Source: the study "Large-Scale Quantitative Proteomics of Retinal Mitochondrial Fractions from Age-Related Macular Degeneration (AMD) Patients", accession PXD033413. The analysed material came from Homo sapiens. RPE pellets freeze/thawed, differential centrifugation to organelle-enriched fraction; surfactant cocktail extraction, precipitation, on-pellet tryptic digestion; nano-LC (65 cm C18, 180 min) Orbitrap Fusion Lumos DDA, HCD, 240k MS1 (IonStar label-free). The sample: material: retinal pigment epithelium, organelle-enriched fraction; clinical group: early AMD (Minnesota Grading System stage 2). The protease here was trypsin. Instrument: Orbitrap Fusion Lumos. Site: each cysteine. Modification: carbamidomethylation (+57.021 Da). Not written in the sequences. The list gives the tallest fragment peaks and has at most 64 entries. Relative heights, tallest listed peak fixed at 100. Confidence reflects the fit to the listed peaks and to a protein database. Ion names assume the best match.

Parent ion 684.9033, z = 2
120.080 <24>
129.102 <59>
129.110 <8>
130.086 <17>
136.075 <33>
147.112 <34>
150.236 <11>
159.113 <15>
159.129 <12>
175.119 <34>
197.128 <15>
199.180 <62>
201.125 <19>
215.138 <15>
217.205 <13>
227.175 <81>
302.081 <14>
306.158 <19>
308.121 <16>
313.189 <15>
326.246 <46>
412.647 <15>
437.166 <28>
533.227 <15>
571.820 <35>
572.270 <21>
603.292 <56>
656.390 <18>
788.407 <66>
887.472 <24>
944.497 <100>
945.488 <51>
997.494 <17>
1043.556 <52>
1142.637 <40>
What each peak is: 175.119 (y1); 199.180 (a2); 227.175 (b2); 306.158 (y2); 326.246 (b3); 571.820 (y11++); 603.292 (y5); 788.407 (y7); 887.472 (y8); 944.497 (y9); 1043.556 (y10); 1142.637 (y11)
Plausible peptides:
1. LIVVGVGKPAEMR	99%
PTMs: none
Matched intensity: 56%
Protein match: Neurobeachin-like protein 1 (NBEAL1, Q6ZS30)
Measured neutral mass: 1367.792 Da
Residues the ladder does not order: G7-K8, P9-E11